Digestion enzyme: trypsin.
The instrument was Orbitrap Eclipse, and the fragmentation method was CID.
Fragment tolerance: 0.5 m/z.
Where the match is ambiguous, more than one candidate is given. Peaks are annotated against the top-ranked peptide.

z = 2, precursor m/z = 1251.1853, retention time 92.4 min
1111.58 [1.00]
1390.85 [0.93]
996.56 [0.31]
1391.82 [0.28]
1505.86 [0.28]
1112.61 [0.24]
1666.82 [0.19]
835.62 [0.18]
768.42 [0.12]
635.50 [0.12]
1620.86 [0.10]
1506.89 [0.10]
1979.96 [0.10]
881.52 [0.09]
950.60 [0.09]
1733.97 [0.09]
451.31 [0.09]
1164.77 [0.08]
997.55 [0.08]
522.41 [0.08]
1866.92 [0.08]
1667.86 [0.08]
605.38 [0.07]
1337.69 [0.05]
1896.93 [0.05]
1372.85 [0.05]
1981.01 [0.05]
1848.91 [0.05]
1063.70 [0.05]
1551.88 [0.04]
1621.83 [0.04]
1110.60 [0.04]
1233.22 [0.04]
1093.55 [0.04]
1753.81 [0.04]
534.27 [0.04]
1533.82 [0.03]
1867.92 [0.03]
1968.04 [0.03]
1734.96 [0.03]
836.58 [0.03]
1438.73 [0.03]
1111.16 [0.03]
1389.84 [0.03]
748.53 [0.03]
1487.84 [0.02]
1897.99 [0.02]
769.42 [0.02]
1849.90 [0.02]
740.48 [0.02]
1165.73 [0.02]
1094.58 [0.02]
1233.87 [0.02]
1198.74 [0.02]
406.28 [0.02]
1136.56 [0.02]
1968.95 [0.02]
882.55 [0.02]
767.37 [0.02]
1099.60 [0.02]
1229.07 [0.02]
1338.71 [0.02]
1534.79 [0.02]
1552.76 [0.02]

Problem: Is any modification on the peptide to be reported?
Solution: Yes, the peptide is modified: a TMTpro tag on the N-terminus and a TMTpro tag on K17.

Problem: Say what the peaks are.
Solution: 451.31 -> y1 +K[TMTpro], 522.41 -> y2 +A, 635.50 -> y3 +L, 748.53 -> y4 +I, 835.62 -> y5 +S, 950.60 -> y6 +D, 1063.70 -> y7 +L, 1164.77 -> y8 +T, 1390.85 -> y10 +PE, 1505.86 -> y11 +D, 1620.86 -> y12 +D, 1733.97 -> y13 +L, 1896.93 -> y14 +Y, 1968.04 -> y15 +A, 406.28 -> b1 +[TMTpro]-T, 534.27 -> b2 +Q, 605.38 -> b3 +A, 768.42 -> b4 +Y, 881.52 -> b5 +L, 996.56 -> b6 +D, 1111.58 -> b7 +D, 1337.69 -> b9 +PE, 1438.73 -> b10 +T, 1551.88 -> b11 +L, 1666.82 -> b12 +D, 1753.81 -> b13 +S, 1866.92 -> b14 +I, 1979.96 -> b15 +L, 1372.85 -> y10-H2O, 1487.84 -> y11-H2O, 1093.55 -> b7-H2O, 1533.82 -> b11-H2O, 1848.91 -> b14-H2O, 740.48 -> a4, 769.42 -> b4 iso1, 836.58 -> y5 iso1, 882.55 -> b5 iso1, 997.55 -> b6 iso1, 1112.61 -> b7 iso1, 1165.73 -> y8 iso1, 1338.71 -> b9 iso1, 1391.82 -> y10 iso1, 1506.89 -> y11 iso1, 1552.76 -> b11 iso1, 1621.83 -> y12 iso1, 1667.86 -> b12 iso1, 1734.96 -> y13 iso1, 1867.92 -> b14 iso1, 1897.99 -> y14 iso1, 1968.95 -> y15 iso1, 1981.01 -> b15 iso1

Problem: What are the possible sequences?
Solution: [TMTpro]-TQAYLDDPETLDSILAK[TMTpro] (99%)

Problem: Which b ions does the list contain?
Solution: b1, b2, b3, b4, b5, b6, b7, b9, b10, b11, b12, b13, b14 and b15.

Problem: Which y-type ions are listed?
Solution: y1, y2, y3, y4, y5, y6, y7, y8, y10, y11, y12, y13, y14 and y15.

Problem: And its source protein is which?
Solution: Tryptophan--tRNA ligase (trpS, A0A291QEG7), residues 294 to 310.

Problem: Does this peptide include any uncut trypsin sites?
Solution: Zero.